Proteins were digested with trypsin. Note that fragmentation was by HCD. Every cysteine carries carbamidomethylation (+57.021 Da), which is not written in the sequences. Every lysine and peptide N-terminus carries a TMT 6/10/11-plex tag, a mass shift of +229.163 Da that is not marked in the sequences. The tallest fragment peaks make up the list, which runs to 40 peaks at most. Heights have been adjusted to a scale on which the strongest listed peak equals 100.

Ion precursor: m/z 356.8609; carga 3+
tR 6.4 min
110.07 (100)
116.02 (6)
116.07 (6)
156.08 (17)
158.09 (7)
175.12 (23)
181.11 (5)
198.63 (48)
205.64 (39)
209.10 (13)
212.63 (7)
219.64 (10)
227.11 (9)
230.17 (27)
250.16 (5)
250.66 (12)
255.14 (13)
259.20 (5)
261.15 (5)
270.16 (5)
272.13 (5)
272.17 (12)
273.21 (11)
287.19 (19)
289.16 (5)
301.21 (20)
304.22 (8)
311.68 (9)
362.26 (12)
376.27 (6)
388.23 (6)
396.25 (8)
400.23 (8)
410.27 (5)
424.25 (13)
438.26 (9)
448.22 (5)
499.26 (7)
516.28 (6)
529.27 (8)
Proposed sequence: GHEQVNR (secure, 99%)
Chemical formula: C41[13C]4H74N15[15N]O14 | Matched intensity: 44% | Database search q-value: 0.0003
Fragment matches: y1+ = 175.12 | y2+ = 289.16 | y3+ = 388.23 | y4+ = 516.28 | b1+ = 287.19 | b2+ = 424.25 | b2++ = 212.63 | y1-NH3+ = 158.09 | y2-NH3+ = 272.13 | y4-NH3+ = 499.26 | a1+ = 259.20 | a2+ = 396.25 | imm(H) = 110.07 | cleaved tag = 230.17